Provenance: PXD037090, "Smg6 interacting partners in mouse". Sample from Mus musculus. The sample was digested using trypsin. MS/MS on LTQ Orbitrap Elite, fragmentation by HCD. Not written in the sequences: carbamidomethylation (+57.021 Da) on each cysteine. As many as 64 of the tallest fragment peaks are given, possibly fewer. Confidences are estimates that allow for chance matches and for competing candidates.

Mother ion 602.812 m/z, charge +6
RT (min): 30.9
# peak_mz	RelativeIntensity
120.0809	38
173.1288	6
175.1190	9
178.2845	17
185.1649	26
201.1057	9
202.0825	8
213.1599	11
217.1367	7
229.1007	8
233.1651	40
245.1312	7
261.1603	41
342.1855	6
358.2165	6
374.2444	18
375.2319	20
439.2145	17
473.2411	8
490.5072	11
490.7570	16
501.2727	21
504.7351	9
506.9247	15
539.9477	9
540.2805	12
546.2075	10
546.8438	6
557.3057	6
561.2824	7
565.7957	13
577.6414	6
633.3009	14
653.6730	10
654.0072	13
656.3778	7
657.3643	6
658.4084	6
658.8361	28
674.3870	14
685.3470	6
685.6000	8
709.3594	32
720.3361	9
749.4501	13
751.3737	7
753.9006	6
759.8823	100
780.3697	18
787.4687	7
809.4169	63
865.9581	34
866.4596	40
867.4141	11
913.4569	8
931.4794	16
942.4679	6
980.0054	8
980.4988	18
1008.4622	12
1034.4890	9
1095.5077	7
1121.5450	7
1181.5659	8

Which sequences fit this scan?
IFLVSNLSPTRYDFPMLVTTWEHDLPAHRR (90%)

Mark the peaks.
[(175.1190, "y1"), (749.4501, "y6"), (375.2319, "y6++"), (501.2727, "y8++"), (565.7957, "y9++"), (658.8361, "y10++"), (709.3594, "y11++"), (473.2411, "y11+++"), (759.8823, "y12++"), (506.9247, "y12+++"), (809.4169, "y13++"), (539.9477, "y13+++"), (865.9581, "y14++"), (577.6414, "y14+++"), (931.4794, "y15++"), (980.0054, "y16++"), (653.6730, "y16+++"), (913.4569, "y22+++"), (942.4679, "y23+++"), (261.1603, "b2"), (374.2444, "b3"), (674.3870, "b6"), (787.4687, "b7"), (753.9006, "b13++"), (751.3737, "y12-NH3++"), (656.3778, "b6-H2O"), (657.3643, "b6-NH3"), (233.1651, "a2"), (185.1649, "int. LV-CO"), (201.1057, "int. PM-CO"), (202.0825, "int. SN"), (213.1599, "int. LV"), (217.1367, "int. ML-CO"), (229.1007, "int. PM"), (245.1312, "int. ML"), (342.1855, "int. PML"), (633.3009, "int. PTRYD"), (780.3697, "int. PTRYDF"), (120.0809, "imm(F)"), (540.2805, "y13+++ isotope"), (654.0072, "y16+++ isotope"), (866.4596, "y14++ isotope")]

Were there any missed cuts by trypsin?
Missed sites: 2, after R11 and R29.

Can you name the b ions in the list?
b2, b3, b6, b7 and b13.